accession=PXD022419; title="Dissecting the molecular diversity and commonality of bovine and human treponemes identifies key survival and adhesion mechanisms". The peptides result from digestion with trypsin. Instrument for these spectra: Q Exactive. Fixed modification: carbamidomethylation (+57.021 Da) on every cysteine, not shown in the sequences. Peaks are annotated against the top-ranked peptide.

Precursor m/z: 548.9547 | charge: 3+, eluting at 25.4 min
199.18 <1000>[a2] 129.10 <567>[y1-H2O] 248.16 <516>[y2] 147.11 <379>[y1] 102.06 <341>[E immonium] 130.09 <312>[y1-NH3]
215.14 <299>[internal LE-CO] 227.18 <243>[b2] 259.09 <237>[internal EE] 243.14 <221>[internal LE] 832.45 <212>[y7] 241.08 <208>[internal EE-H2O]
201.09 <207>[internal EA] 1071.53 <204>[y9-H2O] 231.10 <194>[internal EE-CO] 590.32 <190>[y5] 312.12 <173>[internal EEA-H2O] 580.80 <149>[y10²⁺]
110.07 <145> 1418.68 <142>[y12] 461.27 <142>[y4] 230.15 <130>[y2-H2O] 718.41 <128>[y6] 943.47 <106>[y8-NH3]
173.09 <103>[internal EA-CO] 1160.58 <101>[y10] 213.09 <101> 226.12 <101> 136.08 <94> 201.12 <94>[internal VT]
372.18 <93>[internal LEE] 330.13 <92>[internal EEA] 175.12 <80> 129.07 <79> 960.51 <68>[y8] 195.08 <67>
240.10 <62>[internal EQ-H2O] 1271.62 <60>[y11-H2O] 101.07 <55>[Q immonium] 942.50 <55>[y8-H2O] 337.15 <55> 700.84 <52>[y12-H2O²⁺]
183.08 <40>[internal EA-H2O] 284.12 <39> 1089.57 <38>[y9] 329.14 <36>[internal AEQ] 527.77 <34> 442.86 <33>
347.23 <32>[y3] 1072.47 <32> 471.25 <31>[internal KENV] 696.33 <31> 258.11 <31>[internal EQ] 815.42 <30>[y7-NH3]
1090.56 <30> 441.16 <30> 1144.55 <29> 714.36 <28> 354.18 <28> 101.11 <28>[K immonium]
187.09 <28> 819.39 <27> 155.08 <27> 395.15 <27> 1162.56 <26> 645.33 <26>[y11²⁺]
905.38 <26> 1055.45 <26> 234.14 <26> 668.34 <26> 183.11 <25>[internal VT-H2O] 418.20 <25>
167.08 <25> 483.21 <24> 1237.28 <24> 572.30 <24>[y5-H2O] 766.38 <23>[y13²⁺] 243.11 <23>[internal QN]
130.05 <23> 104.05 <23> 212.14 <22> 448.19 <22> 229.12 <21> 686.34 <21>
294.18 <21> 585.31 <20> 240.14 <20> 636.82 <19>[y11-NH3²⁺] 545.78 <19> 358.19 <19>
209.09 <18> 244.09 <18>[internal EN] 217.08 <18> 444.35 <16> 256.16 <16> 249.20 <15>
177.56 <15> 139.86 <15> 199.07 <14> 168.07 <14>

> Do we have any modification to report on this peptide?
No modifications to list.

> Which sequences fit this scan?
ILEEAEQNKENVTK
Reliability: high, 99%

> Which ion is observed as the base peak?
It is a2 at m/z 199.18: the first 2 residues (IL), charge 1+, minus CO.

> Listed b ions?
b2.

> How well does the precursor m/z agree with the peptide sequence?
The m/z should be 548.9528 in theory, so the error is +3.4 ppm.

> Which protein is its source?
Flagellar assembly protein FliH (fliH, A0A0B7GVY6, Treponema phagedenis), residues 122 to 135.